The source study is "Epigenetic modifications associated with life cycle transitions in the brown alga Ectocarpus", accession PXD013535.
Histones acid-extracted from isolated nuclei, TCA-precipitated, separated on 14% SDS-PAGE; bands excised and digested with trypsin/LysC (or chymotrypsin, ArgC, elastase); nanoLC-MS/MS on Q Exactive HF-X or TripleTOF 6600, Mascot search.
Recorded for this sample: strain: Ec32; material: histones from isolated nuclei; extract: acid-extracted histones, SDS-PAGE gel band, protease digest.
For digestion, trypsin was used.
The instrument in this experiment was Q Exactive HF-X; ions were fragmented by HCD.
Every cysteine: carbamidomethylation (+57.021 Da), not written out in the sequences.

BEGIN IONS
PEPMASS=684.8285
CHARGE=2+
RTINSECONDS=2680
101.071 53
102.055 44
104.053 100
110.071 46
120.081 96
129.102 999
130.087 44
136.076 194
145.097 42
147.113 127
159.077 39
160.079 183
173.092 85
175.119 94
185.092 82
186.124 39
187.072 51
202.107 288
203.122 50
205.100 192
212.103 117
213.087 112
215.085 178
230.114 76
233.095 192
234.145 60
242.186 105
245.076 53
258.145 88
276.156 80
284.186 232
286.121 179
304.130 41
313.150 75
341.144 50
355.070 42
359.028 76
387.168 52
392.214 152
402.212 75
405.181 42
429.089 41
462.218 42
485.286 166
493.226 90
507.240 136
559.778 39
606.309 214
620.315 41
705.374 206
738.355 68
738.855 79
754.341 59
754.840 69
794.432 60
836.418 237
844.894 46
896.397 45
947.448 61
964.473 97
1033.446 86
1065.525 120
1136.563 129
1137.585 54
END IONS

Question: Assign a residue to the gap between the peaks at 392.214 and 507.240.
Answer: gap=115.026; residue=aspartate (D); residue mass=115.027

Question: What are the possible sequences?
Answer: MTATQMVVDGTSK
Match probability: 99%

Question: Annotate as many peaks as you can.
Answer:
101.071	imm Q
104.053	imm M
129.102	y1-H2O
130.087	y1-NH3
147.113	y1
205.100	a2
215.085	b2-H2O
233.095	b2
234.145	y2
286.121	b3-H2O
304.130	b3
387.168	b4-H2O
392.214	y4
405.181	b4
507.240	y5
559.778	y11-H2O++
606.309	y6
705.374	y7
836.418	y8
947.448	y9-NH3
964.473	y9
1065.525	y10
1136.563	y11

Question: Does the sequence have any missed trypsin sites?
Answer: No missed sites.

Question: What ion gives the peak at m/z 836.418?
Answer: Ion y8 is the peak at m/z 836.418: the last 8 residues (MVVDGTSK), charge 1+.

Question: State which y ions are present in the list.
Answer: y1, y2, y4, y5, y6, y7, y8, y9, y10 and y11.

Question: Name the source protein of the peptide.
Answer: Glyceraldehyde-3-phosphate dehydrogenase (GAP, D7FSU9), residues 223 to 235.